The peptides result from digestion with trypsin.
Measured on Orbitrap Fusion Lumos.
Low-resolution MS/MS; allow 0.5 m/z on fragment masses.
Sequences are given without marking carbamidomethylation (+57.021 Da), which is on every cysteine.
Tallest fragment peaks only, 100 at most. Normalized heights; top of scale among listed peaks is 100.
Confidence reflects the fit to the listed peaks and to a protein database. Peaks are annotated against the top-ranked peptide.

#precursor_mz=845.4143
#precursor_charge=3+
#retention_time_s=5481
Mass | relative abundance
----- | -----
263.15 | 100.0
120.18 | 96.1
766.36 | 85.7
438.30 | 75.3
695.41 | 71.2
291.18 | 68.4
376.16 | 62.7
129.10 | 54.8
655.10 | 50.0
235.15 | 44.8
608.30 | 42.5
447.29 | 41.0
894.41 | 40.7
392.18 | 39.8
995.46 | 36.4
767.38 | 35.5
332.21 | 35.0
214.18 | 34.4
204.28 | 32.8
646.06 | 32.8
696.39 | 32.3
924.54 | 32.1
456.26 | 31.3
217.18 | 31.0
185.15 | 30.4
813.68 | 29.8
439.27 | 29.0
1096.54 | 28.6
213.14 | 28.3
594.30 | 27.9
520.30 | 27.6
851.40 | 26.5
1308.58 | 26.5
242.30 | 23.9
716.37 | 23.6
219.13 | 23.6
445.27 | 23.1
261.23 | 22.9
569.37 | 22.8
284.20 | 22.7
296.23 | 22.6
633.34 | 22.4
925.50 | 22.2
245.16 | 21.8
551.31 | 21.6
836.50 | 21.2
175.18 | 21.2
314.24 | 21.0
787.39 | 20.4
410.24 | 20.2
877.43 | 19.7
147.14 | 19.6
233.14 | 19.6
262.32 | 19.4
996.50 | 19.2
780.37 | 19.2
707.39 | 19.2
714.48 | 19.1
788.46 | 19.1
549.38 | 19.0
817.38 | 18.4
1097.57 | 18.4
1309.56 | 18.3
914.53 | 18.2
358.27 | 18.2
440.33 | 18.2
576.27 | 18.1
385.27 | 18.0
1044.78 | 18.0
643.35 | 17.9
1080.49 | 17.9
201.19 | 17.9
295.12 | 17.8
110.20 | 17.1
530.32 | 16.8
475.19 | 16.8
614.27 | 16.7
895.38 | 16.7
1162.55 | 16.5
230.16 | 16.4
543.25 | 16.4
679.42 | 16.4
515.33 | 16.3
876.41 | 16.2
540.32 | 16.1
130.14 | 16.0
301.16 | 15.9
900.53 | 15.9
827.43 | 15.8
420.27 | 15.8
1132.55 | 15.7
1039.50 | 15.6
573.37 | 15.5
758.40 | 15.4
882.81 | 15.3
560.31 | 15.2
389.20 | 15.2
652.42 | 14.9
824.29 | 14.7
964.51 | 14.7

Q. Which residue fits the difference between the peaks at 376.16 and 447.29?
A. Peak-to-peak difference 71.13; matches alanine (A), residue mass 71.04.

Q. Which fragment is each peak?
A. 120.18 is imm F, 129.10 is y1-H2O, 147.14 is y1, 204.28 is y2, 235.15 is a2, 245.16 is b2-H2O, 263.15 is b2, 291.18 is y3, 358.27 is b3-H2O, 376.16 is b3, 420.27 is y4-H2O, 438.30 is y4, 439.27 is y4 isotope, 447.29 is b4, 551.31 is y5, 576.27 is b5-H2O, 594.30 is b5, 608.30 is y6, 655.10 is y13(2+), 695.41 is y7, 696.39 is y7 isotope, 707.39 is b6, 766.36 is y8, 767.38 is y8 isotope, 817.38 is b7-H2O, 877.43 is y9-NH3, 894.41 is y9, 895.38 is y9 isotope, 914.53 is y17(2+) or b8-H2O, 995.46 is y10, 996.50 is y10 isotope, 1044.78 is y19(2+), 1080.49 is y20(2+), 1096.54 is y11, 1097.57 is y11 isotope, 1308.58 is y13, 1309.56 is y13 isotope

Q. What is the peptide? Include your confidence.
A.
1. FDLAM(+15.99)LKPFM(+15.99)PDTTQASGIFSGK | 99%